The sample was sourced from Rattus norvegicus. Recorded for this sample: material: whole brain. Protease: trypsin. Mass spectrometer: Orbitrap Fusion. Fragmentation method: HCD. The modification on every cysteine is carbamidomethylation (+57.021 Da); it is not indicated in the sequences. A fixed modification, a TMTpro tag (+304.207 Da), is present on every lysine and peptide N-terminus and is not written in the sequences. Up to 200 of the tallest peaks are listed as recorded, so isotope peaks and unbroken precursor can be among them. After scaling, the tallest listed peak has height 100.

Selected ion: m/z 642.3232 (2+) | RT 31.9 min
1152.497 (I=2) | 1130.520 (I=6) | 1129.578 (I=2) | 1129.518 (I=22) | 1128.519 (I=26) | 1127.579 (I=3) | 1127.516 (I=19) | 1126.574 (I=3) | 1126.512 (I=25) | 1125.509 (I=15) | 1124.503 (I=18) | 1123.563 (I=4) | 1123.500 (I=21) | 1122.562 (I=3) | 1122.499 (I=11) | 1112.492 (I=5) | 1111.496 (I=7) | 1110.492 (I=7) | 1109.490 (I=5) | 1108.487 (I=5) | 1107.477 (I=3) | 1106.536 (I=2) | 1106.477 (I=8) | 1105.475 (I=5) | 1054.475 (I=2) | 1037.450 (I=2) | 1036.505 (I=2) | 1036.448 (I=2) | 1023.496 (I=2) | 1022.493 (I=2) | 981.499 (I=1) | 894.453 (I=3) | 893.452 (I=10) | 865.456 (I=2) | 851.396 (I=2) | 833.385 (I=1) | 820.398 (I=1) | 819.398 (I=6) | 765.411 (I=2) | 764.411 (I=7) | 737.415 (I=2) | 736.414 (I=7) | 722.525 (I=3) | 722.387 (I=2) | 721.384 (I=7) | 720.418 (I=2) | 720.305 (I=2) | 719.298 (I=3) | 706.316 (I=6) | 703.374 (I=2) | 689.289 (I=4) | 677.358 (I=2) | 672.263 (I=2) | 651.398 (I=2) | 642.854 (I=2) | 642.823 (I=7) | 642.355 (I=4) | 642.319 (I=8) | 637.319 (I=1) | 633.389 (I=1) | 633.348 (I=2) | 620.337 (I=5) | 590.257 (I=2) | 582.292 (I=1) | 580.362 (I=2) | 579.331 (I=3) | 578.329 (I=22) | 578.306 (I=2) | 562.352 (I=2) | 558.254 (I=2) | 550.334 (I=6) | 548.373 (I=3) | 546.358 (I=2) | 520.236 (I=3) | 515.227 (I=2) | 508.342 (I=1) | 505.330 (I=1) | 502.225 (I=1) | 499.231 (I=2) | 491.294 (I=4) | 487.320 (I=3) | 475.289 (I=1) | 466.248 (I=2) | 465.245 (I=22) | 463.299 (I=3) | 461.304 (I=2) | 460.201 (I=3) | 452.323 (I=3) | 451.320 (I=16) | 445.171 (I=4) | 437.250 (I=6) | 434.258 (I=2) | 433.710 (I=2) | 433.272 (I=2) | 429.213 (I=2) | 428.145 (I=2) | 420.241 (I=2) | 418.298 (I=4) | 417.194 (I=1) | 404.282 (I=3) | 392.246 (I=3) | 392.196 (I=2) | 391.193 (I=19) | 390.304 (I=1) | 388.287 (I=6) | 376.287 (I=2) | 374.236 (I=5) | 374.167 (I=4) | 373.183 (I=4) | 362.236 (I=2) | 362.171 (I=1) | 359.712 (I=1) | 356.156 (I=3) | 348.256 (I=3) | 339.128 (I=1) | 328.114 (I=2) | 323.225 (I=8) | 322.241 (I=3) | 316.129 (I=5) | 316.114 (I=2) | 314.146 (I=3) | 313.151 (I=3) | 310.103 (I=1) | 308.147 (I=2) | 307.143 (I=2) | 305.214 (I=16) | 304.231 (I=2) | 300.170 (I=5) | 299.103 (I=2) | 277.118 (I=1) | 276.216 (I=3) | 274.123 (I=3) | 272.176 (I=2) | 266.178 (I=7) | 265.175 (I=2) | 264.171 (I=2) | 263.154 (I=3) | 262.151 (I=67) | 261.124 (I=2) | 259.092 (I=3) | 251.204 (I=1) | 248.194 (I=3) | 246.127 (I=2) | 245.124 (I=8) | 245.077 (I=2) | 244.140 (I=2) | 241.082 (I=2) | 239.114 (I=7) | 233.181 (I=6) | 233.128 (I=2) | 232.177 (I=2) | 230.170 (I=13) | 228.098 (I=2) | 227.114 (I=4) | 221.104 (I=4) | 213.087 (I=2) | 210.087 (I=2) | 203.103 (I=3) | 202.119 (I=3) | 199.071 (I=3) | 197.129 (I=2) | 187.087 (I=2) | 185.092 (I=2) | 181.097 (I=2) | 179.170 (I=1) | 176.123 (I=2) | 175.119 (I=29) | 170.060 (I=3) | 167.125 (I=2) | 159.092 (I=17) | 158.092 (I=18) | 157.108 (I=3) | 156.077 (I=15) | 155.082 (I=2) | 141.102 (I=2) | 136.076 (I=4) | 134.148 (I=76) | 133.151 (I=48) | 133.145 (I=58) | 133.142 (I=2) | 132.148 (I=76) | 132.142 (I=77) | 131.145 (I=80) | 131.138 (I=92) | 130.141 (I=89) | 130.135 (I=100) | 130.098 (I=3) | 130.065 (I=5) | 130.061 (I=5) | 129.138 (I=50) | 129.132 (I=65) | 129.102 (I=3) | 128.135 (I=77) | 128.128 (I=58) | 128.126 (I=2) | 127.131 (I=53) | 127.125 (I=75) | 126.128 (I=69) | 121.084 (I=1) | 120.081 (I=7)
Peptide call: CLWEESR, probability 99%
Modifications: only the fixed ones; Elemental formula: C49[13C]7H87N13[15N]2O17S; Calculated monoisotopic mass: 1282.6301 Da; Matched intensity: 72%; Source protein: Signal transducer and activator of transcription 3 (Stat3, P52631); Residues: 108-114; Protein's organism: Rattus norvegicus; Observed mass: 1282.632 Da; Order not fixed by the main ion series: none
Labelled peaks: 126.128 tag reporter, 127.125 tag reporter, 127.131 tag reporter, 128.126 tag reporter, 128.128 tag reporter, 128.135 tag reporter, 129.132 tag reporter, 129.138 tag reporter, 130.135 tag reporter, 130.141 tag reporter, 131.138 tag reporter, 131.145 tag reporter, 132.142 tag reporter, 132.148 tag reporter, 133.142 tag reporter, 133.145 tag reporter, 133.151 tag reporter, 134.148 tag reporter, 157.108 y1-H2O, 158.092 y1-NH3, 159.092 imm. W, 175.119 y1, 176.123 y1 13C, 244.140 y2-H2O, 245.124 y2-NH3, 246.127 y2-NH3 13C, 262.151 y2, 263.154 y2 13C, 305.214 intact tag, 373.183 y3-H2O, 374.167 y3-NH3, 391.193 y3, 392.196 y3 13C, 429.213 LWE internal, 437.250 a1, 445.171 WEE internal, 465.245 b1, 466.248 b1 13C, 502.225 y4-H2O, 520.236 y4, 550.334 a2, 558.254 LWEE internal, 578.329 b2, 579.331 b2 13C, 642.319 prec^2, 642.823 prec^2 13C, 689.289 y5-NH3, 706.316 y5, 736.414 a3, 737.415 a3 13C, 764.411 b3, 765.411 b3 13C, 819.398 y6, 820.398 y6 13C, 865.456 a4, 893.452 b4, 894.453 b4 13C, 1022.493 b5, 1023.496 b5 13C